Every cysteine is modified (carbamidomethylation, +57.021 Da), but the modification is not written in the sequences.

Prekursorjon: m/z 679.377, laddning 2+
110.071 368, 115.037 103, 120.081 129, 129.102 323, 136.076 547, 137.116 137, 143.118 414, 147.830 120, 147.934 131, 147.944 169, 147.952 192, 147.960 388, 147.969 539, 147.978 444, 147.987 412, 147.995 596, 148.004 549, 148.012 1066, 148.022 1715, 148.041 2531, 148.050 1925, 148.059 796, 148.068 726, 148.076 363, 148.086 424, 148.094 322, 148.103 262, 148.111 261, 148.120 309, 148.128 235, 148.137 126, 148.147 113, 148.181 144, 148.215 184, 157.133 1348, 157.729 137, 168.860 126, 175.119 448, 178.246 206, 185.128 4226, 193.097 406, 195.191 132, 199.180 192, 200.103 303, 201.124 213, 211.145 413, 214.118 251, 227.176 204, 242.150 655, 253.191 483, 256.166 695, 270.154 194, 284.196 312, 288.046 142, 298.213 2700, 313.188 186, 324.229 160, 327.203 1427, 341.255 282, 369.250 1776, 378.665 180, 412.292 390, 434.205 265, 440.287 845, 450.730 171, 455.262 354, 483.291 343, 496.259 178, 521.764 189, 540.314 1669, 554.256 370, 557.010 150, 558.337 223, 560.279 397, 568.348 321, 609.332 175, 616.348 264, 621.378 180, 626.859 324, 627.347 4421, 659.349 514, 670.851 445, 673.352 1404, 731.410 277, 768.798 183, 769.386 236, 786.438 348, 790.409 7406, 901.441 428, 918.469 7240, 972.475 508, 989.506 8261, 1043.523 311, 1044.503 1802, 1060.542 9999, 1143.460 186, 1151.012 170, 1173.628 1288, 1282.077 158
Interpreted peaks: 136.08 is Y immonium, 157.13 is a(2), 185.13 is b(2), 199.18 is internal LI-CO, 200.10 is internal AQ, 227.18 is internal LI, 256.17 is internal IAA, 284.20 is y(2), 298.21 is b(3), 341.26 is a(4), 369.25 is b(4), 412.29 is a(5), 434.21 is internal AAQY, 440.29 is b(5), 450.73 is y(8)-H2O++, 483.29 is y(4), 521.76 is y(10)-H2O++, 540.31 is y(5), 568.35 is b(6), 609.33 is y(6)-H2O, 627.35 is y(6), 731.41 is b(7), 790.41 is y(7), 901.44 is y(8)-NH3, 918.47 is y(8), 972.48 is y(9)-NH3, 989.51 is y(9), 1043.52 is y(10)-NH3, 1060.54 is y(10), 1173.63 is b(12)
Best candidate: ALIAAQYSGAQVR[Label:13C(6)15N(4)]
How sure: confident
Mods: a heavy SILAC label on R13 | Chemical formula: C53[13C]6H98N14[15N]4O18 | Calculated monoisotopic mass: 1356.7389 Da | Matched intensity: 65% | Cleavages seen: 10 of 12 | Protein's organism: Homo sapiens | Stretches of unproven order: A1-L2, A10-Q11

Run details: The sample comes from Homo sapiens. Digest: trypsin. Tandem mass spectra were obtained on Orbitrap Fusion Lumos. Multiply charged fragments may be listed at their singly charged m/z, since the data were charge-deconvoluted.